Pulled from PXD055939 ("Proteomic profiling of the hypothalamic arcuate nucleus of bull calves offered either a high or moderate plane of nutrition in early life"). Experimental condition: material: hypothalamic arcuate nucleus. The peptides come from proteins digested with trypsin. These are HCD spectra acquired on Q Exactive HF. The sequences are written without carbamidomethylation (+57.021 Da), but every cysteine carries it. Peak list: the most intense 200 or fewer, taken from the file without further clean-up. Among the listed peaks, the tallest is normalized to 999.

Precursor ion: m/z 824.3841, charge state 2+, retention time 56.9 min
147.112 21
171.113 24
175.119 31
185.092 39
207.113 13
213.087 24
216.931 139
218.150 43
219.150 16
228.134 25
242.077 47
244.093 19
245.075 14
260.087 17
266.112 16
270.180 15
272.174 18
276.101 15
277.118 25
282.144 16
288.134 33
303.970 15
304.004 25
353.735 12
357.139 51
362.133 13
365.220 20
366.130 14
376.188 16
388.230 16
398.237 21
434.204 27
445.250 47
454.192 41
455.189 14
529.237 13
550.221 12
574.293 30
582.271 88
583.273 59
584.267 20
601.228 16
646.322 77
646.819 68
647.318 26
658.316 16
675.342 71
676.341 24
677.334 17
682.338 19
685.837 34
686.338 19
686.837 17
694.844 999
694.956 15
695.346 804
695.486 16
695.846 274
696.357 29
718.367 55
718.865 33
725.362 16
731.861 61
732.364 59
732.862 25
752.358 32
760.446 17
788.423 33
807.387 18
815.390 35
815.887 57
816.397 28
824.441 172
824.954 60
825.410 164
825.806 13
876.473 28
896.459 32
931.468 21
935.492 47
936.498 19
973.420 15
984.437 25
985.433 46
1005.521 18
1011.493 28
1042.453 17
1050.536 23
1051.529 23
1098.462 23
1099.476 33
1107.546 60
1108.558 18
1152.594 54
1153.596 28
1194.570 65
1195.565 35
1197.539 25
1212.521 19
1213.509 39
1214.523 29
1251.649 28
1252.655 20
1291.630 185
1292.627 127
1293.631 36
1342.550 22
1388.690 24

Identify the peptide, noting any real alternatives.
GSDPPSGDFLTEGGGVR
Reliability: 99%
Next best: none close

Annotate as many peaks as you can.
- 175.12: y1
- 388.23: y4
- 445.25: y5
- 574.29: y6
- 675.34: y7
- 788.42: y8
- 935.49: y9
- 1107.55: y11
- 1194.57: y12
- 1291.63: y13
- 646.32: y13 2+
- 1388.69: y14
- 694.84: y14 2+
- 752.36: y15 2+
- 260.09: b3
- 357.14: b4
- 454.19: b5
- 973.42: b10
- 658.32: y7-NH3
- 685.84: y14-H2O 2+
- 242.08: b3-H2O
- 185.09: internal PS
- 213.09: internal DP
- 244.09: internal EGG
- 282.14: internal PPS
- 376.19: internal DFL
- 646.82: y13 2+ M+1
- 647.32: y13 2+ M+2
- 676.34: y7 M+1
- 686.34: y14-H2O 2+ M+1
- 686.84: y14-H2O 2+ M+2
- 695.35: y14 2+ M+1
- 695.85: y14 2+ M+2
- 936.50: y9 M+1
- 1108.56: y11 M+1
- 1195.57: y12 M+1
- 1292.63: y13 M+1
- 1293.63: y13 M+2